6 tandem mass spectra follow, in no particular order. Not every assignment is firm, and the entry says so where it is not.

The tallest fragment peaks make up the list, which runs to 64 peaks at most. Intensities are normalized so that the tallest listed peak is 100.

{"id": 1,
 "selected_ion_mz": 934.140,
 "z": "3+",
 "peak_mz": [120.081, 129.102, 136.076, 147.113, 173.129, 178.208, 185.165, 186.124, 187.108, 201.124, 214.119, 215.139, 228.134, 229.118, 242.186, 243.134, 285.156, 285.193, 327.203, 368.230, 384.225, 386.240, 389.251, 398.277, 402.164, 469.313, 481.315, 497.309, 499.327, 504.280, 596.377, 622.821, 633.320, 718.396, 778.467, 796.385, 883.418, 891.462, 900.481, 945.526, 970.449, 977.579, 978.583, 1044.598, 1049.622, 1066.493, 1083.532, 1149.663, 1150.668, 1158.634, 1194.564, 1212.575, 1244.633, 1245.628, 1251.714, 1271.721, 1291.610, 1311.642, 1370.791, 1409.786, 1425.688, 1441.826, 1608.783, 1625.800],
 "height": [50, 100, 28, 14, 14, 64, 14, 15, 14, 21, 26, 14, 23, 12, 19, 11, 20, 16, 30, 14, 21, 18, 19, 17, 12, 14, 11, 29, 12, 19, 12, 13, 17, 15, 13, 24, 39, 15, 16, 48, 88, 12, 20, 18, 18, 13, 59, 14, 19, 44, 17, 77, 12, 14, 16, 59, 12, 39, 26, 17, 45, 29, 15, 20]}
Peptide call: [Acetyl]-LKTISENAFQSLNVEISSYEDNKK via the M+1 peak (uncertain); [Acetyl]-LKTISEN[Deamidated]AFQSLNVEISSYEDNKK (outside chance)
A deamidated peptide is hard to tell from a heavier isotope of the unmodified one.
Interpreted peaks for the first candidate: 129.102: y1-H2O, 970.449: y8, 1212.575: y10, 1083.532: y9, 120.081: F immonium, 1425.688: y12, 1311.642: y11, 883.418: y7, 327.203: internal LNV, 136.076: Y immonium, 796.385: y6, 1625.800: y14, 389.251: y3, 504.280: y4, 633.320: y5, 1194.564: y10-H2O, 1608.783: y14-NH3, 147.113: y1, 402.164: internal SENA

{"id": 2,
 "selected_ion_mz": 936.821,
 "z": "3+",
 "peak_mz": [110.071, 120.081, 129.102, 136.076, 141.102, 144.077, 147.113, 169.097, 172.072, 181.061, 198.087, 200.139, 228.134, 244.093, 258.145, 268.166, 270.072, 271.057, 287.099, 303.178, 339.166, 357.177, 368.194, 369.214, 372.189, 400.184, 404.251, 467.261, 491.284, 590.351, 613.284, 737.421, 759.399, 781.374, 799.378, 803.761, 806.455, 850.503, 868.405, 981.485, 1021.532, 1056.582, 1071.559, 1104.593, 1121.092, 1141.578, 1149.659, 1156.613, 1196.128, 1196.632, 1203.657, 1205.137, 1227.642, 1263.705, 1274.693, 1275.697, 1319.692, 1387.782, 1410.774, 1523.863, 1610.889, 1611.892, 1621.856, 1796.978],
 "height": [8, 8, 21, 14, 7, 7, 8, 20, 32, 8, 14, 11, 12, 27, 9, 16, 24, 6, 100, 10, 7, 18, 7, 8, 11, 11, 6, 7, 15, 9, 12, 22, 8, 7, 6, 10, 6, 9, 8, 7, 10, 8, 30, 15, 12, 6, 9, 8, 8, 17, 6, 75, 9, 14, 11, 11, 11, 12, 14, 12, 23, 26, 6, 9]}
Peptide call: [Acetyl]-Q[Deamidated]DLPAVTEDSVSLFNGNKIFVSKEK (favoured); [Acetyl]-QDLPAVTEDSVSLFNGNKIFVSKEK via the M+1 peak (outside chance)
A deamidated peptide is hard to tell from a heavier isotope of the unmodified one.
Interpreted peaks for the first candidate: 1205.137: y22++, 1071.559: y19++, 1611.892: y14 13C, 1610.889: y14, 737.421: y6, 129.102: y1-H2O, 1196.632: y22-NH3++, 268.166: internal PAV, 491.284: y4, 1410.774: y12, 1263.705: y11, 1121.092: y20++, 613.284: internal PAVTED, 1523.863: y13, 803.761: y22+++, 590.351: y5, 1149.659: y10, 850.503: y7, 258.145: y2-H2O, 1796.978: y16, 147.113: y1, 120.081: F immonium, 369.214: y6++, 1156.613: y21++, 1196.128: y22-H2O++, 404.251: y3

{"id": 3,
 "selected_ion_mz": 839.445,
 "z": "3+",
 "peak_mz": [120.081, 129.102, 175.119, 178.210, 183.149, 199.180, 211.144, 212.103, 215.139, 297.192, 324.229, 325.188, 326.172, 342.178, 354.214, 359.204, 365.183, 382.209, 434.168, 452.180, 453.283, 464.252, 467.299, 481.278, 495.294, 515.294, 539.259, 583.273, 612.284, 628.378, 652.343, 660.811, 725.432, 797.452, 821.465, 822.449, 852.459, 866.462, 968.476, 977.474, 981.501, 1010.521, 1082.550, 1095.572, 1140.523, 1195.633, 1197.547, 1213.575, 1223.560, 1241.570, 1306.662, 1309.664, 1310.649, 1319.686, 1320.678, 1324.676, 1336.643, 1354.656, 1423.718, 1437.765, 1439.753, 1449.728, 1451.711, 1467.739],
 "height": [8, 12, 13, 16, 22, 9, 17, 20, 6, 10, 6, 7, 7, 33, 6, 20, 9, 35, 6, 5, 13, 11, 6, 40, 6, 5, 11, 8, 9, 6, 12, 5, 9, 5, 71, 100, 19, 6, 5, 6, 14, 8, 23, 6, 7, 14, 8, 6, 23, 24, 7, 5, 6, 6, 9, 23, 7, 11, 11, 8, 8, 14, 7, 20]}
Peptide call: no reliable match

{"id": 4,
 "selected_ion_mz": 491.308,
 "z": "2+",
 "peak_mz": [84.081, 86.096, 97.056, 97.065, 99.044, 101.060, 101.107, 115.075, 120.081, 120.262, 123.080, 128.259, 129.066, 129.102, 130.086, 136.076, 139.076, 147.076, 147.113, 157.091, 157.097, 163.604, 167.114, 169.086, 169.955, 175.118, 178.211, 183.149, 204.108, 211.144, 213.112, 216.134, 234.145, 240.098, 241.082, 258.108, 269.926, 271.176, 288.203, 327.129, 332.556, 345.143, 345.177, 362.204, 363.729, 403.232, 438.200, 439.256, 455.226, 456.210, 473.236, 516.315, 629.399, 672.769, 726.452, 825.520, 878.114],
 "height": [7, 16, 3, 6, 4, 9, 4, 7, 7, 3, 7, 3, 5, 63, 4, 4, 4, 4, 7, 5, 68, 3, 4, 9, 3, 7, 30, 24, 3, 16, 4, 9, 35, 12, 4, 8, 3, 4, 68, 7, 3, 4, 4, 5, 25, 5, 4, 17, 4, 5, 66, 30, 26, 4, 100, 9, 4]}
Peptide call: [Acetyl]-IVPIIDIR via the M+1 peak (probable)
Share of listed intensity explained: 38%
Interpreted peaks: 726.452: y6, 288.203: y2, 516.315: y4, 629.399: y5, 363.729: y6++, 439.256: internal PIID, 86.096: L/I immonium, 825.520: y7, 175.118: y1, 403.232: y3, 271.176: y2-NH3

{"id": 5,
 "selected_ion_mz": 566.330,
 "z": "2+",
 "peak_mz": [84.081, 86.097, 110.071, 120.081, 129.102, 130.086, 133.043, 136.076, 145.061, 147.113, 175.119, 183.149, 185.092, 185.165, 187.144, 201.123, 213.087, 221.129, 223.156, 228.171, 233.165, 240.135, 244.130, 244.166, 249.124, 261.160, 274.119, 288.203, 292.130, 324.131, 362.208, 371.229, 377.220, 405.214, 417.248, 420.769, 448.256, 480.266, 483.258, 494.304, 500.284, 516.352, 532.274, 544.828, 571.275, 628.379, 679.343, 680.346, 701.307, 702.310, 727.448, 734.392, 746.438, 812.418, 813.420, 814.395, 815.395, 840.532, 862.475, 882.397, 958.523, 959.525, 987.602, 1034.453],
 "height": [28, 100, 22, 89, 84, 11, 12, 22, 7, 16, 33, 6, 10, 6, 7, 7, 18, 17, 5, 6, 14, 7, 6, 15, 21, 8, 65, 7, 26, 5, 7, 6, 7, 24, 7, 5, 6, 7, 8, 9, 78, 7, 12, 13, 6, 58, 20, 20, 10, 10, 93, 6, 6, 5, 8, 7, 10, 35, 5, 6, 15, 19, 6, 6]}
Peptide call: [Acetyl]-TFIVKPLDR via the M+1 peak (probable)
Share of listed intensity explained: 46%
Interpreted peaks: 86.097: L/I immonium, 727.448: y6, 120.081: F immonium, 500.284: y4, 628.379: y5, 840.532: y7, 175.119: y1, 84.081: K-NH3 immonium, 233.165: internal FI-CO, 494.304: y8++, 261.160: internal FI, 483.258: y4-NH3, 228.171: internal VK, 987.602: y8, 420.769: y7++

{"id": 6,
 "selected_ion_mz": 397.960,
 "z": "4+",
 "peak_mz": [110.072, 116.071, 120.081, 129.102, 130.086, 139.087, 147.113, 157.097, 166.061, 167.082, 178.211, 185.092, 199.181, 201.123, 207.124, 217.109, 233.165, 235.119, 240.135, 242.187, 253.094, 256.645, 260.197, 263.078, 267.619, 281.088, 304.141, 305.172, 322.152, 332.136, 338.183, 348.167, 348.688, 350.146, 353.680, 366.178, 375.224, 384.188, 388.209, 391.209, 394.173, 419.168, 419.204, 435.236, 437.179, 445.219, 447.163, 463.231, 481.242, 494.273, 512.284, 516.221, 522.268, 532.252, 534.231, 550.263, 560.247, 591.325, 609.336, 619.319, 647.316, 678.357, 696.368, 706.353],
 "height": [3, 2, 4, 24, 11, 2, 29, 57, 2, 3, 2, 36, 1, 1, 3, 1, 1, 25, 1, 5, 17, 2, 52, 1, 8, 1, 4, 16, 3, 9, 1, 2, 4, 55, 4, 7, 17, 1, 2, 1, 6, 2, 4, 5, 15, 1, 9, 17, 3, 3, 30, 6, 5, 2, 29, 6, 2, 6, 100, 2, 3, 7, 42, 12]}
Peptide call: unknown

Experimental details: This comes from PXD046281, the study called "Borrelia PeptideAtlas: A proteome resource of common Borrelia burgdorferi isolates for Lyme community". The sample under study is from Borreliella burgdorferi. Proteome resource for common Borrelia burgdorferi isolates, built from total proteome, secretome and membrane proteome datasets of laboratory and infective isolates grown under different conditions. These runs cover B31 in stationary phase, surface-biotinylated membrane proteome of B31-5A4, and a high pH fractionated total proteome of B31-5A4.